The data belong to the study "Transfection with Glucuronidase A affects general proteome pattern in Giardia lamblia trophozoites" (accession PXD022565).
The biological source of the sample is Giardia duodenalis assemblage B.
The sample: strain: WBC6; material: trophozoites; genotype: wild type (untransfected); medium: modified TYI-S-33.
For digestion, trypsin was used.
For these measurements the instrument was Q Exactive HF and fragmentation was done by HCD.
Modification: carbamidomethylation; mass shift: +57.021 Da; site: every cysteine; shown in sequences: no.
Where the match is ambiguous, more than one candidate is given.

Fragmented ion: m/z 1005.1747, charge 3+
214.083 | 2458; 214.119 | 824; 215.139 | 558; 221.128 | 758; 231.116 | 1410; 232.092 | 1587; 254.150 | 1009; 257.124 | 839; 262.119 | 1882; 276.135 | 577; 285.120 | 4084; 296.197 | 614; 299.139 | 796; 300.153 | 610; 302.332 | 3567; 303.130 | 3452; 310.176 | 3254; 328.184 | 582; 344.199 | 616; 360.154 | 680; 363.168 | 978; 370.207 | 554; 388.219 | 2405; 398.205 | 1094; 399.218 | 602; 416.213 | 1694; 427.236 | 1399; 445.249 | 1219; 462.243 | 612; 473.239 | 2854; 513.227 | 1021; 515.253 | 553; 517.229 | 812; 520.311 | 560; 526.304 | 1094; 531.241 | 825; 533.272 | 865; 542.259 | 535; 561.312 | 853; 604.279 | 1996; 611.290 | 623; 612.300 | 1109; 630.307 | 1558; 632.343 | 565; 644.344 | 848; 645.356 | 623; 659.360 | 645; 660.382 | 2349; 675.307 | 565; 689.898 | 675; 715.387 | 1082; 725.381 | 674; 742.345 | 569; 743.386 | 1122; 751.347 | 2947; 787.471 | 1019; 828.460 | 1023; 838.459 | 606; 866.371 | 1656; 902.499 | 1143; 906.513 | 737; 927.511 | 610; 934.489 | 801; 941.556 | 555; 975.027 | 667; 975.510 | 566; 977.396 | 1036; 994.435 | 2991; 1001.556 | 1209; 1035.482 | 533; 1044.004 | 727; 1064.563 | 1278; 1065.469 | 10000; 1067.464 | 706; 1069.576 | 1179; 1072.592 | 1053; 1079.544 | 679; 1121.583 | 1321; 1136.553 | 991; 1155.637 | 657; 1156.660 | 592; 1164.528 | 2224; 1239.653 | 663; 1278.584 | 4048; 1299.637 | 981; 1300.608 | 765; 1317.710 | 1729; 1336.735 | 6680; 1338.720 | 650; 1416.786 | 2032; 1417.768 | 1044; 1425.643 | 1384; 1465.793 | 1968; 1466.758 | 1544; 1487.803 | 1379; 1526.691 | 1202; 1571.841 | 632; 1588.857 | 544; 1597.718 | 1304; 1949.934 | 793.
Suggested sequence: SGSAIDVLLAHGPVVATFNVAQDFMYYK
Confidence: 99%
Modifications: none | Elemental formula: C139H209N33O40S | Intensity explained: 60% | Order not fixed by the main ion series: S1-S3, L9-A10, P13-V14, Y27-K28
Peak labels:
214.083,b3-H2O
214.119,internal-NV
232.092,b3
254.150,internal-GPV
262.119,internal-FN
285.120,b4-H2O
296.197,internal-PVV
300.153,internal-AID
303.130,b4
310.176,y2
328.184,internal-IDV
363.168,internal-TFN
388.219,a5
398.205,b5-H2O
416.213,b5
473.239,y3
513.227,b6-H2O
531.241,b6
604.279,y4
612.300,b7-H2O
630.307,b7
659.360,b14 2+
725.381,b8-H2O
743.386,b8
751.347,y5
838.459,b9-H2O
866.371,y6
927.511,b10
975.027,b20 2+
977.396,y7-NH3
994.435,y7
1035.482,y18-NH3 2+
1044.004,y18 2+
1064.563,b11
1065.469,y8
1121.583,b12
1164.528,y9
1278.584,y10
1299.637,y23 2+
1317.710,b14
1416.786,b15
1425.643,y11
1487.803,b16
1526.691,y12
1588.857,b17
1597.718,y13
1949.934,y17